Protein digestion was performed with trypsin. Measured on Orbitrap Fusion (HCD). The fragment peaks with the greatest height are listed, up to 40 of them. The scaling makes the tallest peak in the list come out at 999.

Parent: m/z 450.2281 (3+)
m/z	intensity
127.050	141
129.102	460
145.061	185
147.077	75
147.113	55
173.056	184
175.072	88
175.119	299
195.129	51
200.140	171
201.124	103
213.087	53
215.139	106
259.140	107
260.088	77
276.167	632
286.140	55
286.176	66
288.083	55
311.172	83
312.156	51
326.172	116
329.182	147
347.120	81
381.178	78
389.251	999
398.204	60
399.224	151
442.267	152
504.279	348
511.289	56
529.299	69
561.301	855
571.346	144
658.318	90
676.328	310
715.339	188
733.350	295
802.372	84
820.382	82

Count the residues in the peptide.
It has 13 residues.

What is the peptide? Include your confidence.
AKELSSGDGDLTR
Match confidence: very strong
Alternative assignments: none close

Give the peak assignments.
- 127.050: int SG-H2O
- 145.061: int SG
- 147.077: int SS-CO
- 173.056: int GD
- 175.072: int SS
- 175.119: y1
- 195.129: y3^2
- 200.140: b2
- 201.124: int LS
- 215.139: int LT
- 259.140: y2-NH3
- 260.088: int SGD
- 276.167: y2
- 286.140: int GDL
- 288.083: int DGD
- 311.172: b3-H2O
- 312.156: b3-NH3
- 329.182: b3
- 347.120: int SSGD
- 389.251: y3
- 442.267: b4
- 504.279: y4
- 511.289: b5-H2O
- 529.299: b5
- 561.301: y5
- 658.318: y6-H2O
- 676.328: y6
- 715.339: y7-H2O
- 733.350: y7
- 802.372: y8-H2O
- 820.382: y8

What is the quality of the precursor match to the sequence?
The calculated m/z comes out at 450.2283, for an error of -0.4 ppm.

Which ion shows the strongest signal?
For m/z 389.251, the assignment is y3: the last 3 residues (LTR), charge 1+.

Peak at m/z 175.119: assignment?
m/z 175.119 is due to y1, that is, the last residue (R), charge 1+.